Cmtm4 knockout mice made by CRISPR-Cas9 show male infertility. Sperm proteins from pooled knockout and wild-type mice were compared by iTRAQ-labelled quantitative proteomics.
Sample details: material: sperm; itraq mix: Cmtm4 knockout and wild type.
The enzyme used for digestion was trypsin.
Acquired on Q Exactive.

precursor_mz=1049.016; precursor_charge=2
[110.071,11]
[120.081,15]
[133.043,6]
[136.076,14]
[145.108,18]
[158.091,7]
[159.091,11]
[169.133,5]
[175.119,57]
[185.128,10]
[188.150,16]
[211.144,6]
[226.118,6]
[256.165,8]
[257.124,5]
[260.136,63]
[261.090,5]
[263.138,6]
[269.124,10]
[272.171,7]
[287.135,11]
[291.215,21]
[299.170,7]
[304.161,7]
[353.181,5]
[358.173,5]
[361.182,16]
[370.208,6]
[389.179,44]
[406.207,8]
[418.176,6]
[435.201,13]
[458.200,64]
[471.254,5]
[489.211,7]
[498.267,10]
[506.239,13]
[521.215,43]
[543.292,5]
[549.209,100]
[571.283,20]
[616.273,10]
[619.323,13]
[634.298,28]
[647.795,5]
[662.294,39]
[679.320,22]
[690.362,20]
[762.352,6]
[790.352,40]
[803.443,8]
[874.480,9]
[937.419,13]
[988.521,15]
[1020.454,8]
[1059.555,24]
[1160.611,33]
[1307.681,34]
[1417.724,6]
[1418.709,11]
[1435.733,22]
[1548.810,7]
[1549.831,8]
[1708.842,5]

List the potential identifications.
[iTRAQ4plex]-DEC[Carbamidomethyl]LQFTANALALAMER
Match confidence: 99%
Next best: none found

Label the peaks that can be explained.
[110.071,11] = n/a
[120.081,15] = imm. F
[133.043,6] = imm. C(cam)
[136.076,14] = n/a
[145.108,18] = intact tag
[158.091,7] = y(1)-NH3
[159.091,11] = n/a
[169.133,5] = n/a
[175.119,57] = y(1)
[185.128,10] = internal AL
[188.150,16] = n/a
[211.144,6] = n/a
[226.118,6] = n/a
[256.165,8] = internal ALA
[257.124,5] = internal ANA
[260.136,63] = b(1)
[261.090,5] = internal ME
[263.138,6] = n/a
[269.124,10] = n/a
[272.171,7] = n/a
[287.135,11] = y(2)-NH3
[291.215,21] = n/a
[299.170,7] = internal NAL
[304.161,7] = y(2)
[353.181,5] = n/a
[358.173,5] = internal TANA
[361.182,16] = a(2)
[370.208,6] = internal ANAL
[389.179,44] = b(2)
[406.207,8] = n/a
[418.176,6] = y(3)-NH3
[435.201,13] = y(3)
[458.200,64] = n/a
[471.254,5] = n/a
[489.211,7] = y(4)-NH3
[498.267,10] = n/a
[506.239,13] = y(4)
[521.215,43] = a(3)
[543.292,5] = n/a
[549.209,100] = b(3)
[571.283,20] = n/a
[616.273,10] = n/a
[619.323,13] = y(5)
[634.298,28] = a(4)
[647.795,5] = n/a
[662.294,39] = b(4)
[679.320,22] = n/a
[690.362,20] = y(6)
[762.352,6] = a(5)
[790.352,40] = b(5)
[803.443,8] = y(7)
[874.480,9] = y(8)
[937.419,13] = b(6)
[988.521,15] = y(9)
[1020.454,8] = b(7)-H2O
[1059.555,24] = y(10)
[1160.611,33] = y(11)
[1307.681,34] = y(12)
[1417.724,6] = y(13)-H2O
[1418.709,11] = y(13)-NH3
[1435.733,22] = y(13)
[1548.810,7] = y(14)
[1549.831,8] = n/a
[1708.842,5] = y(15)

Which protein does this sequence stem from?
Proteasome subunit beta type-6 (Psmb6, Q60692), residues 183 to 199.